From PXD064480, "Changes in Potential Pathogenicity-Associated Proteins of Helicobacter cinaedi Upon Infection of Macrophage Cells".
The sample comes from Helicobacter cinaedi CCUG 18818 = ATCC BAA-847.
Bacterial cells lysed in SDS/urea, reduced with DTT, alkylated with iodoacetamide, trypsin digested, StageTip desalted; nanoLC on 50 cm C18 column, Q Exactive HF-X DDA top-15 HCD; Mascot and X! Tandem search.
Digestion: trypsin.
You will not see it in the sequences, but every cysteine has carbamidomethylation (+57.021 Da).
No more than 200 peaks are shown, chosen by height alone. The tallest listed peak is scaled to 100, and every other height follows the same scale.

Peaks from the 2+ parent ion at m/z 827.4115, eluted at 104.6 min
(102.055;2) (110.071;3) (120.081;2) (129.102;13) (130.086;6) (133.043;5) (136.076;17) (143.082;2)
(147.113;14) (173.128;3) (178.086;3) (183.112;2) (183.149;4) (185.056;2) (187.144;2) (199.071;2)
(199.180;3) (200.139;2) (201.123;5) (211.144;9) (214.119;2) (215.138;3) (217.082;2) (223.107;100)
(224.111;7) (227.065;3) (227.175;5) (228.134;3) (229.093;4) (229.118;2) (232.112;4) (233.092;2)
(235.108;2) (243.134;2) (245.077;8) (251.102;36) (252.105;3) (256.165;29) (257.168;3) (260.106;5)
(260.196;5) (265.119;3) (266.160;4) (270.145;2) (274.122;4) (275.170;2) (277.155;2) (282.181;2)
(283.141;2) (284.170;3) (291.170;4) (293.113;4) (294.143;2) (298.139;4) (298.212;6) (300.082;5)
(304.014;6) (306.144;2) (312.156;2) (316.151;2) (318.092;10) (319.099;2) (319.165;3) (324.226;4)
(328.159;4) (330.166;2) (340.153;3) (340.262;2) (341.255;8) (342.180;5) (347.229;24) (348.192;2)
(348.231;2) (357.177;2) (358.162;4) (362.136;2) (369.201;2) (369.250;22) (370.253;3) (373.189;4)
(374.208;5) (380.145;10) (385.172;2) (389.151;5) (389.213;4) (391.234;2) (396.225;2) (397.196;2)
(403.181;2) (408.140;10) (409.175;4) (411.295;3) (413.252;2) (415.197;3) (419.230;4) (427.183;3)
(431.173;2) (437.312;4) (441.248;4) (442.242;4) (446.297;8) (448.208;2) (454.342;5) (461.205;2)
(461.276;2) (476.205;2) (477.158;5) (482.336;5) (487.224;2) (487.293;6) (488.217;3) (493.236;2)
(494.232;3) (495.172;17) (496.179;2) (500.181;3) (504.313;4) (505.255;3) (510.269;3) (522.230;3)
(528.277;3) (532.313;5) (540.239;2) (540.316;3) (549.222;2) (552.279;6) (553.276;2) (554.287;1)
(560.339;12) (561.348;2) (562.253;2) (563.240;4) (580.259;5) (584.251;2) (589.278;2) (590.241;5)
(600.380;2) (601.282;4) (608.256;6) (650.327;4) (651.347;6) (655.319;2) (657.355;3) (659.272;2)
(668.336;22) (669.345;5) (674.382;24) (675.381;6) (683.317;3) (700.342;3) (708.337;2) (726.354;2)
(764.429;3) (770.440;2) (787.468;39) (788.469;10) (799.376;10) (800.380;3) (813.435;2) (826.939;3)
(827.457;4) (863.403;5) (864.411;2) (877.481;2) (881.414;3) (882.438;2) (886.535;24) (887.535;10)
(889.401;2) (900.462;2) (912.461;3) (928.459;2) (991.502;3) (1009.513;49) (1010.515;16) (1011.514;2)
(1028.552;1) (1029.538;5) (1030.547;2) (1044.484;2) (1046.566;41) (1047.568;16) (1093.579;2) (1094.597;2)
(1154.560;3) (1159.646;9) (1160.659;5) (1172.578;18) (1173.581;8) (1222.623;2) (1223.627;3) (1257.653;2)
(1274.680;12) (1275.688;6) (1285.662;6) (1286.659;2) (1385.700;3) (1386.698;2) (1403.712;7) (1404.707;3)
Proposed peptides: {"SYEDLCVLNNVSLK": "99%"}
Modifications: only the fixed ones
Theoretical neutral mass: 1652.8080 Da
Precursor mass error: +0.3 ppm
Intensity explained: 54%
Bond coverage: 12 of 13
From protein: Probable ATP-binding protein YbiT (HCBAA847_2073, A0AAI8MP28)
Protein positions: 330-343
Residues the ladder does not order: S1-Y2
Fragment ions:
a2 223.107
y9 1046.566
y7 787.468
b2 251.102
y3 347.229
y8 886.535
y6 674.382
b4 495.172
immonium Y 136.076
y9 13C 1047.568
y1 147.113
y1-H2O 129.102
y11 1274.680
y5 560.339
y7 13C 788.469
y8 13C 887.535
int. YED 408.140
b3 380.145
y10 1159.646
int. ED 245.077
y4 446.297
y12 1403.712
a2 13C 224.111
y11 13C 1275.688
y1-NH3 130.086
y6 13C 675.381
b5 608.256
a5 580.259
b4-H2O 477.158
y9-NH3 1029.538
immonium C(cam) 133.043
y2 260.196
b5-H2O 590.241
int. CV 260.106
int. SL 201.123
y10 13C 1160.659
int. DLC 389.151
int. YE 293.113
int. LC 274.122
int. VLNN 441.248
int. NNV 328.159
int. LCV 373.189
int. CV-CO 232.112
int. EDL 358.162
int. NN 229.093
int. DLCV 488.217
int. ED-H2O 227.065
int. EDL-H2O 340.153
y12 13C 1404.707
int. LN 228.134
y12-H2O 1385.700
b2 13C 252.105
y6-NH3 657.355
int. YE-CO 265.119
int. SL-CO 173.128
b4 13C 496.179
y7-NH3 770.440
int. DL 229.118
y3 13C 348.231
b3-H2O 362.136
int. SL-H2O 183.112
immonium E 102.055
int. NV 214.119
y5 13C 561.348
int. ED-CO 217.082
y9-NH3 13C 1030.547
y11-NH3 1257.653
y12-H2O 13C 1386.698
b2-H2O 233.092
int. LN-CO 200.139
y9-H2O 1028.552